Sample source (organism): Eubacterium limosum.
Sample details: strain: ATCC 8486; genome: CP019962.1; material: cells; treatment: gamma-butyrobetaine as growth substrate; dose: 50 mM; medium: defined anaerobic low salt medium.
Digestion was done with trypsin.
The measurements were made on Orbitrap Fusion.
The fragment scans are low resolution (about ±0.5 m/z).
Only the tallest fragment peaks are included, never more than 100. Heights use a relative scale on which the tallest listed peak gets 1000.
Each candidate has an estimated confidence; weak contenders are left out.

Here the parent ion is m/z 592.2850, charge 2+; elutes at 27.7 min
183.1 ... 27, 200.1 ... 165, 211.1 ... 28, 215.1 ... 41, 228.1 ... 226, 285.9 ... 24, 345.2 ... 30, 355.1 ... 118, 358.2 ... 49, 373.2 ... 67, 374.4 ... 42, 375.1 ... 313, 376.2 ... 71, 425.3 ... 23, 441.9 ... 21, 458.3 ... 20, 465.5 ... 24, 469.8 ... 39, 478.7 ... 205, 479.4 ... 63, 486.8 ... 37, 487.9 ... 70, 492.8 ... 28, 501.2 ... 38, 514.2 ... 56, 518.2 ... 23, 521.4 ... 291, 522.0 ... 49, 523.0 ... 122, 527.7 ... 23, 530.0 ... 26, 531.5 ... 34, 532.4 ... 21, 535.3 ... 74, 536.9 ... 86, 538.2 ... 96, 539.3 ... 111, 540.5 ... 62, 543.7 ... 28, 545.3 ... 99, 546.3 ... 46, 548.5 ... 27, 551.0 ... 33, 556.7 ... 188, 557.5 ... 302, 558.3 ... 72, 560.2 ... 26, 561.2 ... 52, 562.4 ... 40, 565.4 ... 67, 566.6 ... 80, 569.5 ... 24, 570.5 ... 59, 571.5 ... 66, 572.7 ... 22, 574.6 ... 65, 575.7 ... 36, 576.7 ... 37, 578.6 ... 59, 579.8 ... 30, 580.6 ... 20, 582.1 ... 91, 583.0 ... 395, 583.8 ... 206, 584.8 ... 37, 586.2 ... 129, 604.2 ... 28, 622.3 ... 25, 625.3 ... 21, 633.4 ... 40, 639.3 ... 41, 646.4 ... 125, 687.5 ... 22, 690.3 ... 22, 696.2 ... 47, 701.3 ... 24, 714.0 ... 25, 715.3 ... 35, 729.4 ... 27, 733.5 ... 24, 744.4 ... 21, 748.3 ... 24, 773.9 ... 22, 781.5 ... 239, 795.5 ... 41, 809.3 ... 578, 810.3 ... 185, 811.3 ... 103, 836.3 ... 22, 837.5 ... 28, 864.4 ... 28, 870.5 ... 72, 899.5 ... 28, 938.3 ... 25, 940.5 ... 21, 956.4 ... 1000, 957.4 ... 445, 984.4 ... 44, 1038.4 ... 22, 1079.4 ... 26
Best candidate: NLFYTGDPEK
ID confidence: firm, 99%
Monoisotopic mass: 1182.5557 Da
Observed mass: 1182.555 Da
Peaks accounted for: 200.1 = a2, 211.1 = b2-NH3, 228.1 = b2, 355.1 = y3-H2O, 358.2 = b3-NH3, 373.2 = y3, 375.1 = b3, 376.2 = b3 M+1, 478.7 = y8^2+, 538.2 = b4, 545.3 = y5, 546.3 = y5 M+1, 583.0 = parent-H2O^2+, 622.3 = b5-NH3, 639.3 = b5, 646.4 = y6, 696.2 = b6, 809.3 = y7, 810.3 = y7 M+1, 956.4 = y8, 957.4 = y8 M+1